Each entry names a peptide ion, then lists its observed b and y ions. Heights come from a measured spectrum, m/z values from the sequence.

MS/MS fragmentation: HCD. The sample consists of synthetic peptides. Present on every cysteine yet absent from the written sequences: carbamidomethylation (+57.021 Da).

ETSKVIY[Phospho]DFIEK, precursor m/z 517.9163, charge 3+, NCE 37
[
(147.113 76) (y1)
(231.098 4) (b2)
(276.155 100) (y2)
(389.239 66) (y3)
(504.228 10) (y7^2)
(536.308 63) (y4)
(545.293 6) (b5)
(617.810 8) (y9^2)
(651.335 54) (y5)
(661.326 9) (y10^2)
(894.365 87) (y6)
(1007.449 36) (y7)
(1016.434 3) (b8)
(1106.517 32) (y8)
]

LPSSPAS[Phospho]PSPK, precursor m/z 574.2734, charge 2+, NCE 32
[
(147.113 11) (y1)
(211.144 26) (b2)
(244.166 35) (y2)
(298.176 9) (b3)
(331.198 3) (y3)
(382.173 15) (y7^2)
(385.208 12) (b4)
(425.689 4) (y8^2)
(428.250 51) (y4)
(517.731 100) (y10^2)
(595.249 6) (y5)
(763.339 48) (y7)
(850.371 26) (y8)
(937.403 51) (y9)
(1034.455 14) (y10)
]

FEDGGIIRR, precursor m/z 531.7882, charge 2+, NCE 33
[
(175.119 27) (y1)
(277.118 14) (b2)
(307.708 1) (y5^2)
(331.220 2) (y2)
(336.219 100) (y6^2)
(392.145 5) (b3)
(393.733 32) (y7^2)
(444.304 3) (y3)
(458.254 11) (y8^2)
(506.188 1) (b5)
(614.410 1) (y5)
(619.272 1) (b6)
(671.431 6) (y6)
(786.458 9) (y7)
(888.457 8) (b8)
(915.501 1) (y8)
]

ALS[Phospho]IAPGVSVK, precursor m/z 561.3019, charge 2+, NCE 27
[
(147.113 3) (y1)
(185.128 18) (b2)
(246.181 1) (y2)
(293.682 5) (y6^2)
(329.200 4) (y7^2)
(333.213 11) (y3)
(352.127 18) (b3)
(465.211 2) (b4)
(489.303 3) (y5)
(525.783 3) (y10^2)
(536.248 6) (b5)
(586.356 100) (y6)
(657.393 80) (y7)
(770.477 17) (y8)
(789.391 2) (b8)
(937.475 42) (y9)
]

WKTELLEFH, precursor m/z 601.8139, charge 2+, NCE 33
[
(156.077 100) (y1)
(303.145 50) (y2)
(315.182 16) (b2)
(416.229 5) (b3)
(432.188 19) (y3)
(508.774 22) (y8^2)
(545.272 18) (y4)
(658.356 17) (y5)
(787.398 15) (y6)
(888.446 72) (y7)
(900.483 4) (b7)
(1016.541 10) (y8)
(1047.551 4) (b8)
]

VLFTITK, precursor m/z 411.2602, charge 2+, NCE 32
[
(147.113 15) (y1)
(213.160 25) (b2)
(248.160 81) (y2)
(361.245 30) (y3)
(462.292 35) (y4)
(609.361 100) (y5)
(722.445 35) (y6)
]